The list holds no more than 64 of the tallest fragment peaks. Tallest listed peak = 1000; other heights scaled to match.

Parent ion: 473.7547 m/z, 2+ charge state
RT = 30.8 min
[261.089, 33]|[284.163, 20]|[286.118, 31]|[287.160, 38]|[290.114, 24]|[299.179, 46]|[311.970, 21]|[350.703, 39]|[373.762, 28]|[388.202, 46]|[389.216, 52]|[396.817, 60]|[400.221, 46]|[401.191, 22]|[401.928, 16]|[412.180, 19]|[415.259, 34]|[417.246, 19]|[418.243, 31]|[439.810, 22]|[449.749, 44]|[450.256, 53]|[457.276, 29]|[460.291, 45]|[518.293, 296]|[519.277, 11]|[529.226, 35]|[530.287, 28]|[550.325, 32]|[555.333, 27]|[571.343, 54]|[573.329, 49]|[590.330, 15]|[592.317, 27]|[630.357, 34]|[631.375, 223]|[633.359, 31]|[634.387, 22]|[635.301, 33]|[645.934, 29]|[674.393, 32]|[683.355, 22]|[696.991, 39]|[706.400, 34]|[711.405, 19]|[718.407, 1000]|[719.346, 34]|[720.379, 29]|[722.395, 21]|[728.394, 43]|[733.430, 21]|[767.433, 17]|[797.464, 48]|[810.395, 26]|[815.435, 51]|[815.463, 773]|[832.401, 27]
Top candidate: MPSLTLER [almost certain, 99%]
Formula: C40H71N11O13S; Calculated monoisotopic mass: 945.4954 Da; Precursor mass error: -0.5 ppm; Explained intensity: 60%; Backbone bonds with an ion: 5 of 7; Taxon: Brucella abortus; Neutral mass: 945.495 Da
Fragment ions: 350.70 = y6-H2O++; 400.22 = y3-NH3; 417.25 = y3; 518.29 = y4; 631.38 = y5; 718.41 = y6; 815.46 = y7

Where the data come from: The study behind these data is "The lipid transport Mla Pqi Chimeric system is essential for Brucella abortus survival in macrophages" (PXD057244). The material is from Brucella abortus. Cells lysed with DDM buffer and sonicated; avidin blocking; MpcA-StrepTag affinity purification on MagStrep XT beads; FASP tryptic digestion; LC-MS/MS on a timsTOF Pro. Experimental condition: material: cell lysate; extract: Strep-tag affinity pull-down of MpcA (MagStrep XT beads). Protein digestion was performed with trypsin. MS instrument: timsTOF Pro.